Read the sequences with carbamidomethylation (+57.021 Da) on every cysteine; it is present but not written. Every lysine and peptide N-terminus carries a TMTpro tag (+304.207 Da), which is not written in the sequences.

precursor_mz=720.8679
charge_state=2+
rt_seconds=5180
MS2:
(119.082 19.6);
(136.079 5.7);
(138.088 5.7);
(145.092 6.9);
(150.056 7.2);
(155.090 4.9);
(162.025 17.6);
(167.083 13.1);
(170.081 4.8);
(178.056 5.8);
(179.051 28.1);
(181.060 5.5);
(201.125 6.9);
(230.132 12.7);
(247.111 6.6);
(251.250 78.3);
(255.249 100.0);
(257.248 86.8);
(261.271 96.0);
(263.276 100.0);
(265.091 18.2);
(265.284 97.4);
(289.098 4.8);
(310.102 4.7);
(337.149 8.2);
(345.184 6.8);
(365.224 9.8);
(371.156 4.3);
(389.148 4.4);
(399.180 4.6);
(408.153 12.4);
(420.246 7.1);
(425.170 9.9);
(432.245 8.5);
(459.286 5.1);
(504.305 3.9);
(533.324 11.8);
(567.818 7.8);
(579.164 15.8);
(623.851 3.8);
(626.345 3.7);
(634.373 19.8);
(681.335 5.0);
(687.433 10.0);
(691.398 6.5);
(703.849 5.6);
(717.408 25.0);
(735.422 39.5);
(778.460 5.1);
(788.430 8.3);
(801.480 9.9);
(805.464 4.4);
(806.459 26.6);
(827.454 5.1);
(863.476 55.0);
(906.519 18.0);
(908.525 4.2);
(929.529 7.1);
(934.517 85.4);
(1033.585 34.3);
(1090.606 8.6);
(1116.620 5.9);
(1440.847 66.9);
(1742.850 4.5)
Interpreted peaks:
  179.051 y1
  408.153 y3
  420.246 b1
  533.324 b2
  634.373 b3
  735.422 b4
  806.459 b5
  863.476 b6
  934.517 b7
  1033.585 b8
  289.098 y2-H2O
  717.408 b4-H2O
  1116.620 b9-H2O
  778.460 a5
  906.519 a7
What it could be:
1. DLTTAGAVTQC	99%
Modifications: only the fixed ones; Chemical formula: C53[13C]7H102N14[15N]2O22S; Calculated mass: 1439.7251 Da; Matched intensity: 29%; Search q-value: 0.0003; Observed mass: 1439.721 Da; Residues whose order the peaks leave open: T9-Q10

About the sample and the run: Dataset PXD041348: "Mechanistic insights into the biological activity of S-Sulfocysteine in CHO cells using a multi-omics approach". Species of origin: Cricetulus griseus. Sample conditions: run type: fraction series; strain: CHO-K1 GS; material: cells; extract: tryptic peptides, high pH reversed-phase fraction; fraction: fraction 2. Digested with trypsin. Instrument of acquisition: timsTOF Pro.